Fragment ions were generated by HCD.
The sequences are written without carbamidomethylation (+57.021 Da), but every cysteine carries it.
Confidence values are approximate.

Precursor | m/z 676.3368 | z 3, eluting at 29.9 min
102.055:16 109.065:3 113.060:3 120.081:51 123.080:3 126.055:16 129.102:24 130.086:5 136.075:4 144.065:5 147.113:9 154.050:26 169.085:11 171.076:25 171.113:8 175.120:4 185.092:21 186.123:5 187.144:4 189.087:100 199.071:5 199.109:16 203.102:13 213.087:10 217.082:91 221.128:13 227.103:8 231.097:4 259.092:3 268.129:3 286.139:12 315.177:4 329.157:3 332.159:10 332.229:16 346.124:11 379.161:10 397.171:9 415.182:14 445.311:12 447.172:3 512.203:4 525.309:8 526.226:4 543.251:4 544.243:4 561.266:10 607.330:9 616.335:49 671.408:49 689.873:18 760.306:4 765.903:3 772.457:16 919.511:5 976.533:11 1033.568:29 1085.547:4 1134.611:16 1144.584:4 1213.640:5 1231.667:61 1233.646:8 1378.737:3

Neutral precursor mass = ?
With 1.00728 as the proton mass, (m/z − 1.00728) × 3 = 2025.989 Da.

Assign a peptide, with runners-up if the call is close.
SEETTTFPTGGFTPEIGKK
ID confidence: very strong

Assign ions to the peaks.
y1 = 147.113, y3 = 332.229, y4 = 445.311, y6 = 671.408, y7 = 772.457, y10 = 1033.568, y11 = 1134.611, y12 = 1231.667, y12^2 = 616.335, y13 = 1378.737, y13^2 = 689.873, b2 = 217.082, b3 = 346.124, b4 = 447.172, y1-18 = 129.102, y1-17 = 130.086, y12-18^2 = 607.330, b2-18 = 199.071, a2 = 189.087, int. IG = 171.113, int. TT-18 = 185.092, int. GK = 186.123, int. PT = 199.109, int. TT = 203.102, int. ET-18 = 213.087, int. PE = 227.103, int. ET = 231.097, int. EE = 259.092, int. PTGGFT = 561.266, immonium E = 102.055, immonium F = 120.081

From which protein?
Sperm equatorial segment protein 1 (SPESP1, Q6UW49), residues 95 to 113.

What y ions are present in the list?
y1, y3, y4, y6, y7, y10, y11, y12 and y13.

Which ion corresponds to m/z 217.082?
m/z 217.082: b2, the first 2 residues (SE), charge 1+.